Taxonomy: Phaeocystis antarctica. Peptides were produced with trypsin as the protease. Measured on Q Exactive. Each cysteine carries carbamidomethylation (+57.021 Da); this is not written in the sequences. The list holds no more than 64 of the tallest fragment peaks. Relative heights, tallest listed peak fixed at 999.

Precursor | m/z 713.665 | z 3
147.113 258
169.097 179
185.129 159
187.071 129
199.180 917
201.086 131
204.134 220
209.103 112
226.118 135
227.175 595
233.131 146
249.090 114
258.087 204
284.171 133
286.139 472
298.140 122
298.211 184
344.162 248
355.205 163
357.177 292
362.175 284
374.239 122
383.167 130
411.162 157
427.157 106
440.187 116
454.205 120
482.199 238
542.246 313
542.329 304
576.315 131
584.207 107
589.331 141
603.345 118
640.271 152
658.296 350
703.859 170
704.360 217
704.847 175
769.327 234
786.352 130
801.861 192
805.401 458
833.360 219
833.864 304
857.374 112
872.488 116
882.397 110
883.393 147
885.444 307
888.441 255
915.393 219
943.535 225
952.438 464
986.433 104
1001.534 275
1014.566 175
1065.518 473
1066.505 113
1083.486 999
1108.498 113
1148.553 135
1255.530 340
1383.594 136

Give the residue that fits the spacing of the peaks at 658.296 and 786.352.
The gap comes to 128.056. The residue that fits is glutamine (Q), residue mass 128.059.

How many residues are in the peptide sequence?
23 residues long.

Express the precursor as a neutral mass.
First m/z − 1.00728, then × 3: 2137.973 Da.

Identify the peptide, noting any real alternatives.
ILAEGGAGSGAGDPAEQGMDAHK [0.99]

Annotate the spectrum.
y10 (1083.486), a2 (199.180), b2 (227.175), y6 (658.296), y12 (1255.530), y10²⁺ (542.246), y1 (147.113), y7-NH3 (769.327), y8 (915.393), b3 (298.211), y3 (355.205), y14 (1383.594), y2 (284.171), y7 (786.352), internal-PAE (298.140), y9 (986.433)

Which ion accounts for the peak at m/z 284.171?
What appears at m/z 284.171 is y2, namely the last 2 residues (HK), charge 1+.